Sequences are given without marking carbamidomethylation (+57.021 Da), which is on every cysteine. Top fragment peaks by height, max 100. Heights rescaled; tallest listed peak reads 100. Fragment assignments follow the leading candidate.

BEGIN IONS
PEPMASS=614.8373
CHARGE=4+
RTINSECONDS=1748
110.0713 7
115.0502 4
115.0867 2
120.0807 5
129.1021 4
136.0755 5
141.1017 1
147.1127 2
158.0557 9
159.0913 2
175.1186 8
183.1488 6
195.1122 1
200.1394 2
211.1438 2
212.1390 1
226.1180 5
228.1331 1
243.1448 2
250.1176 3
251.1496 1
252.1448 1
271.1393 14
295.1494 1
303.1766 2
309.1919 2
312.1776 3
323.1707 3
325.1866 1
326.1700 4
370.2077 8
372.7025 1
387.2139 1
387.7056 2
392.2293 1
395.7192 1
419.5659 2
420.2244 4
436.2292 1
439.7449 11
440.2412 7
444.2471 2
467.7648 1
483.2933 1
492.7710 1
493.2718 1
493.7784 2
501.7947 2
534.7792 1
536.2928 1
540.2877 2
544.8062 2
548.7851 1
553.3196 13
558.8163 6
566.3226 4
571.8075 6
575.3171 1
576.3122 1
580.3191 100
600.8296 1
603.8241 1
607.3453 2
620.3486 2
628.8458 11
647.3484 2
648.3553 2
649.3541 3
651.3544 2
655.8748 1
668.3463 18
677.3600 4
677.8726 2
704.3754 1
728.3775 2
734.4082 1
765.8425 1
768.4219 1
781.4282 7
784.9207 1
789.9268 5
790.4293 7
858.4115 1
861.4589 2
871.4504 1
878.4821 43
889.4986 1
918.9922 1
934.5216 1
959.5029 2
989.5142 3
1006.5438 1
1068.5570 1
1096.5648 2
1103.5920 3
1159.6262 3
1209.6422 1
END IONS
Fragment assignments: 175.12 y1+ +R | 312.18 y2+ +H | 553.32 y4+ +LQ | 668.35 y5+ +D | 781.43 y6+ +L | 878.48 y7+ +P | 439.74 y7++ | 1006.54 y8+ +Q | 1103.59 y9+ +P | 600.83 y10++ +P | 649.35 y11++ +P | 918.99 y17++ | 158.06 b1+ +[Carbamyl]-N | 271.14 b2+ +L | 370.21 b3+ +V | 483.29 b4+ +L | 620.35 b5+ +H | 934.52 b8+ +SAR | 467.76 b8++ | 544.81 b10++ +PG | 1159.63 b11+ +A | 580.32 b11++ | 387.21 b11+++ | 628.85 b12++ +P | 419.57 b12+++ | 789.93 b15++ +PPQ | 295.15 y2-NH3+ | 536.29 y4-NH3+ | 861.46 y7-NH3+ | 989.51 y8-NH3+ | 704.38 y13-H2O++ | 571.81 b11-NH3++ | 243.14 a2+ | 183.15 int PL-CO | 195.11 int PP | 211.14 int PL | 226.12 int PQ | 251.15 int LH | 323.17 int PPQ | 326.17 int PLD | 420.22 int PPPQ | 110.07 immonium H | 790.43 b15++ iso1
Interpretation: [Carbamyl]-NLVLHSARPGAPPPQPLDLQHR
How sure: 0.99
Mods: carbamylation on the N-terminus | Formula: C108H174N36O30 | Calculated mass: 2455.3197 Da | Precursor mass error: +0.2 ppm | Intensity explained: 75% | Bonds covered: 17 of 21 | Neutral mass: 2455.320 Da

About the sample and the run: Origin (species): Homo sapiens. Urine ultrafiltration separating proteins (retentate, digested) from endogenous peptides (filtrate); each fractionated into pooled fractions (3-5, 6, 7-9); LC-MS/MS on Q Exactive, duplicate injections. The sample: material: urine; clinical group: healthy; extract: protein fraction (ultrafiltration retentate, digested); fraction: fraction 7-9; method: LC-MS/MS, Q Exactive. Fragment ions were generated by HCD.